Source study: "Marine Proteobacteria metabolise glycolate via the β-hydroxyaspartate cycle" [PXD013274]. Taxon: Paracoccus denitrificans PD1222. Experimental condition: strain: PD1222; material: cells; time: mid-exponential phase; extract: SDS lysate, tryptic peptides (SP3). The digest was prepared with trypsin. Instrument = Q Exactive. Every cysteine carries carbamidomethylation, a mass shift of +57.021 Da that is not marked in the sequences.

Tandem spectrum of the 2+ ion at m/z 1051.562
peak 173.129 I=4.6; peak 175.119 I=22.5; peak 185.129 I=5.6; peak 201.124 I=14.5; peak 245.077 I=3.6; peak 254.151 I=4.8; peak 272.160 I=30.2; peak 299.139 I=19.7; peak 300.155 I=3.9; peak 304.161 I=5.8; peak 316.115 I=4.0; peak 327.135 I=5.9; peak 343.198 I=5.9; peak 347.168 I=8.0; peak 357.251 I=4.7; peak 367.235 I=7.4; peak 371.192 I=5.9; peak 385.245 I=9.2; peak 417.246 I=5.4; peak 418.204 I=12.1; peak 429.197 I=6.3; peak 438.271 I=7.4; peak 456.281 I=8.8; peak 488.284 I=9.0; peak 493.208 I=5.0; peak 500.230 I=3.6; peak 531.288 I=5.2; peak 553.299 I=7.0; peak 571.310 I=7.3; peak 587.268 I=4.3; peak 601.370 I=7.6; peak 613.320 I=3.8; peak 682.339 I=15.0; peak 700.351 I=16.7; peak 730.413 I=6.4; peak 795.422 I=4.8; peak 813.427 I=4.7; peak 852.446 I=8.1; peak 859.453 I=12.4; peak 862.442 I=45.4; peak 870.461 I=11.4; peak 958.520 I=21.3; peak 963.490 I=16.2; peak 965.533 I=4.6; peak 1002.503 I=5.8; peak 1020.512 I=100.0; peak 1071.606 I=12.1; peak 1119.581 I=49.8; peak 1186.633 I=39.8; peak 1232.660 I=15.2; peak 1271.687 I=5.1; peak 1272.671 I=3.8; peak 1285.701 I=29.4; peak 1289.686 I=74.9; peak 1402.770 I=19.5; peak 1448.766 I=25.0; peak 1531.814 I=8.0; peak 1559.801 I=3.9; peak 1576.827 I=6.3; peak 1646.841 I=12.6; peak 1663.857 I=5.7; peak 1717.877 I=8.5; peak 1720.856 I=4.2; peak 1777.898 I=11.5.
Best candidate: SLALADEIGLVGTPSFIAGDR
Estimated confidence: 99%
Lower-ranked matches: none close
Matched intensity: 70% | Bond coverage: 16 of 20 | Protein's organism: Paracoccus denitrificans | Order taken from the database: S1-L2, P14-F16, G19-D20
Interpreted peaks: 173.129 [a2] | 175.119 [y1] | 185.129 [int(LA)] | 201.124 [b2] | 245.077 [int(DE)] | 254.151 [b3-H2O] | 272.160 [b3] | 300.155 [int(LAD)] | 316.115 [int(ADE)] | 347.168 [y3] | 357.251 [a4] | 367.235 [b4-H2O] | 371.192 [int(ALAD)] | 385.245 [b4] | 418.204 [y4] | 429.197 [int(LADE)] | 438.271 [b5-H2O] | 456.281 [b5] | 531.288 [y5] | 553.299 [b6-H2O] | 571.310 [b6] | 682.339 [b7-H2O] | 700.351 [b7] | 795.422 [b8-H2O] | 852.446 [b9-H2O] | 862.442 [y8] | 870.461 [b9] | 963.490 [y9] | 965.533 [b10-H2O] | 1002.503 [y10-H2O] | 1020.512 [y10] | 1119.581 [y11] | 1232.660 [y12] | 1271.687 [y13-H2O] | 1272.671 [y13-NH3] | 1289.686 [y13] | 1402.770 [y14] | 1531.814 [y15] | 1646.841 [y16] | 1717.877 [y17]